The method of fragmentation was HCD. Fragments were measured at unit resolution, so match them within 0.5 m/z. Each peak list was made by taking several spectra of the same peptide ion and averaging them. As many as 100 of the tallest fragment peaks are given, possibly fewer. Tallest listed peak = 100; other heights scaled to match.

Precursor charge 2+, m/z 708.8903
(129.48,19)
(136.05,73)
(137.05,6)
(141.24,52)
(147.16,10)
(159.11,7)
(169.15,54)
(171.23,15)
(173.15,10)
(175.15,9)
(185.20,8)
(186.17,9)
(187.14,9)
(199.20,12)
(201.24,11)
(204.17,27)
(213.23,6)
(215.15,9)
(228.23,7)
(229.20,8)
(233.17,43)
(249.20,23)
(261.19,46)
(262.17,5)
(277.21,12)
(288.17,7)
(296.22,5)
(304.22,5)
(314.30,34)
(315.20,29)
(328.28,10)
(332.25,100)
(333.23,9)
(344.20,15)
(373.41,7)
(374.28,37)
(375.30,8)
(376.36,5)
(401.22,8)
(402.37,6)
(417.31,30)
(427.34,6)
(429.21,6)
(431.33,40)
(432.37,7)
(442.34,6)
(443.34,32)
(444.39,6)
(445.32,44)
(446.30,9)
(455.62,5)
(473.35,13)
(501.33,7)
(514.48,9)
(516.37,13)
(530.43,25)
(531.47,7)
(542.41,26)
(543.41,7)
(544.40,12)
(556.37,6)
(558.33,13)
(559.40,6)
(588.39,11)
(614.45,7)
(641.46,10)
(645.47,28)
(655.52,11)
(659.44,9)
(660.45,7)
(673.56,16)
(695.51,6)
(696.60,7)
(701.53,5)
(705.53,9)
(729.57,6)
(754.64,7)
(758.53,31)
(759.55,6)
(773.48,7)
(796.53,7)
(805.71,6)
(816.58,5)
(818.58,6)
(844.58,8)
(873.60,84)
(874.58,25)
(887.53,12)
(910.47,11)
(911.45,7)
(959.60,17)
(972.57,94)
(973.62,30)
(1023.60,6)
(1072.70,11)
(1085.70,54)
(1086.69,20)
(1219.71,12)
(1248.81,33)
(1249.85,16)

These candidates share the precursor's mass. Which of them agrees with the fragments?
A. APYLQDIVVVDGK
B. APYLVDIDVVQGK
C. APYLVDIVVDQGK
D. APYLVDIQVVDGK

Option B. Series b and y, matched ions: 12 for A, 18 for B, 15 for C and 15 for D.

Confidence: 99%
Ion assignments:
immonium Y: 136.05
a2: 141.24
y1: 147.16
b2: 169.15
y2-H2O: 186.17
y2: 204.17
a3: 304.22
y3-H2O or b3-H2O: 314.30
y3 or b3: 332.25
a4: 417.31
b4-H2O: 427.34
y4: 431.33
y4+i: 432.37
b4: 445.32
b4+i: 446.30
a5: 516.37
y5: 530.43
y5+i: 531.47
b5: 544.40
b6-H2O: 641.46
y6: 645.47
b6: 659.44
y12²⁺: 673.56
b7-H2O: 754.64
y7: 758.53
y7+i: 759.55
y8: 873.60
y8+i: 874.58
b8: 887.53
y9: 972.57
y9+i: 973.62
y10: 1085.70
y10+i: 1086.69
y11: 1248.81
y11+i: 1249.85